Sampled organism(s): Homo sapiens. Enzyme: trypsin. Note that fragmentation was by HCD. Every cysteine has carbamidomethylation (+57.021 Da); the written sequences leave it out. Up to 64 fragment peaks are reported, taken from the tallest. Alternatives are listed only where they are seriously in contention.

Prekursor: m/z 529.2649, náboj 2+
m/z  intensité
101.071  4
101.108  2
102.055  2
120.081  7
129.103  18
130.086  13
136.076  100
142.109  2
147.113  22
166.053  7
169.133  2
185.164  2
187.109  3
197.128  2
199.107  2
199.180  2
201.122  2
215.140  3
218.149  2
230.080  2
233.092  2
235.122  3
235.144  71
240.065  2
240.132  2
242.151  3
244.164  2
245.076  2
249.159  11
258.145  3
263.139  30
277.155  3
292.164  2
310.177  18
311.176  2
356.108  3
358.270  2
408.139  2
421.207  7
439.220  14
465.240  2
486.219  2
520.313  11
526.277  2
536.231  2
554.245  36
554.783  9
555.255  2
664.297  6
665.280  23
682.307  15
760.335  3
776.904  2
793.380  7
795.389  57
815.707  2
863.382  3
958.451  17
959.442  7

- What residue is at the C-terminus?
  The residue is lysine (K).

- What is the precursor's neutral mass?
  Applying (m/z − 1.00728) × 2 yields 1056.515 Da.

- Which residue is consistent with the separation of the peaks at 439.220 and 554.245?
  They sit 115.025 apart, and that matches asparagine (N) with deamidation (residue mass 115.027).

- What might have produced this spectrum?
  - VYLQN[Deamidated]EYK (0.99)

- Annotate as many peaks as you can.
  136.076: imm Y
235.144: a2
795.389: y6
554.245: y4
263.139: b2
665.280: y5-NH3
147.113: y1
310.177: y2
129.103: y1-H2O
958.451: y7
682.307: y5
439.220: y3
130.086: y1-NH3
249.159: int. YL-CO
421.207: y3-H2O
664.297: y5-H2O
101.071: imm Q
277.155: int. YL
242.151: int. LQ
245.076: int. N[Deamidated]E
486.219: int. LQN[Deamidated]E
536.231: y4-H2O
292.164: y2-H2O
102.055: imm E
101.108: imm K
408.139: int. N[Deamidated]EY

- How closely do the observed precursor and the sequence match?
  Calc. m/z 529.2637, error +2.3 ppm.

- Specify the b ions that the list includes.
  b2.

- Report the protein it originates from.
  Leucine-rich PPR motif-containing protein, mitochondrial (LRPPRC, P42704), residues 171 to 178.

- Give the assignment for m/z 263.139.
  The ion b2 gives the peak at m/z 263.139; it corresponds to the first 2 residues (VY), charge 1+.